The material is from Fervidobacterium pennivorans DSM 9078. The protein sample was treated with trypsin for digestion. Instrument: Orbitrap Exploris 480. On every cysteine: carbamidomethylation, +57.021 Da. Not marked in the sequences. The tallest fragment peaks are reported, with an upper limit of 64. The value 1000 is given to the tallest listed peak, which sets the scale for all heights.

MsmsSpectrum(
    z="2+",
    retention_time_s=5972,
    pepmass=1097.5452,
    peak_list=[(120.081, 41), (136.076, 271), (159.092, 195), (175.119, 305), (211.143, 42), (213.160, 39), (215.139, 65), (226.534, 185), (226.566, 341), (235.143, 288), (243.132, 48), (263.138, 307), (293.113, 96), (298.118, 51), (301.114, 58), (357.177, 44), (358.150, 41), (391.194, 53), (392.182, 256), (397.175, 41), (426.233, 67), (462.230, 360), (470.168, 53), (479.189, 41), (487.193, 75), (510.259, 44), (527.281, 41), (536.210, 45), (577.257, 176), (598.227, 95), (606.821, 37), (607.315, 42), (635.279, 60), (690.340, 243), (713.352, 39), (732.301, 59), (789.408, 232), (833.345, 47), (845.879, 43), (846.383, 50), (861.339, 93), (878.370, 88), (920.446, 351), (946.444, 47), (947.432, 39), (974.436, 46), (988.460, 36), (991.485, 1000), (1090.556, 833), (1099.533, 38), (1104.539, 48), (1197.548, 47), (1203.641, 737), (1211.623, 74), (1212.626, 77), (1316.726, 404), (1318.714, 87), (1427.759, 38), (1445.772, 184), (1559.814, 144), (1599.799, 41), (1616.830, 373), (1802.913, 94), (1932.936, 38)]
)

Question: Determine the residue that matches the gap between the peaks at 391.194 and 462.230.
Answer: The match is alanine (A): gap 71.036, residue mass 71.037.

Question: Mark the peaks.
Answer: 175.119 = y1 +R | 391.194 = y3 +TD | 462.230 = y4 +A | 577.257 = y5 +D | 690.340 = y6 +I | 789.408 = y7 +V | 920.446 = y8 +M | 991.485 = y9 +A | 1090.556 = y10 +V | 1203.641 = y11 +L | 1316.726 = y12 +L | 1445.772 = y13 +E | 1559.814 = y14 +N | 1616.830 = y15 +G | 1802.913 = y16 +W | 263.138 = b2 +VY | 392.182 = b3 +E | 635.279 = b5 +WG | 878.370 = b7 +NE | 1104.539 = b9 +LL | 1427.759 = y13-H2O | 732.301 = b6-NH3 | 861.339 = b7-NH3 | 974.436 = b8-NH3 | 235.143 = a2 | 213.160 = int(LV) | 215.139 = int(EL-CO) | 243.132 = int(EL) | 293.113 = int(YE) | 301.114 = int(GNE) | 357.177 = int(NEL) | 358.150 = int(WGN) | 479.189 = int(YEW) | 487.193 = int(EWGN) | 536.210 = int(YEWG) | 136.076 = Y immonium | 159.092 = W immonium

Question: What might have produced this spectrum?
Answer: VYEWGNELLVAMVIDATDR (99%)

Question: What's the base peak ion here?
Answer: m/z 991.485 is due to y9, that is, the last 9 residues (AMVIDATDR), charge 1+.

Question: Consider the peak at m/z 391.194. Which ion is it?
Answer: The ion at m/z 391.194 is y3, corresponding to the last 3 residues (TDR), charge 1+.